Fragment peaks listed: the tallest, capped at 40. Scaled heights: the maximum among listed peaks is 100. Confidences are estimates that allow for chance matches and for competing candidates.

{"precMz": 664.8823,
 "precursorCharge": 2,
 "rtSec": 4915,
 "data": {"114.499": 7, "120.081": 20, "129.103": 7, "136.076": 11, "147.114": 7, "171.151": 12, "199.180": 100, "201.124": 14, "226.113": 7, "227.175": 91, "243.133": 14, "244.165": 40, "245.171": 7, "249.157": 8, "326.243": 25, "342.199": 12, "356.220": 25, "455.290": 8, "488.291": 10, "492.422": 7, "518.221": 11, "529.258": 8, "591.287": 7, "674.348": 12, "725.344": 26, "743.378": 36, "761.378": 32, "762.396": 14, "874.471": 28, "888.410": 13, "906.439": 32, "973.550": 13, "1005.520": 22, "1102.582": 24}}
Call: LLEVLSGEMLPK
Certainty: 0.99
Other contenders: none in contention
Precursor mass error: +6.0 ppm; Protein's organism: Homo sapiens; Stretches of unproven order: G7-E8, M9-L10
Marked peaks: 129.103 y1-H2O, 147.114 y1, 199.180 a2, 201.124 LS internal, 227.175 b2, 243.133 LE internal, 244.165 y2, 356.220 b3, 455.290 b4, 488.291 y4, 674.348 y6, 743.378 y7-H2O, 761.378 y7, 874.471 y8, 973.550 y9, 1102.582 y10

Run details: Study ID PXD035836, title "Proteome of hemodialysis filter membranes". Derived from Homo sapiens. Conditions of this sample: material: hemodialysis membrane eluate; clinical group: end stage renal disease; treatment: hemodialysis; extract: chaotropic buffer elution; time: day 9; method: Orbitrap Exploris 480 with FAIMS. Digest: trypsin. Which fragmentation method? HCD.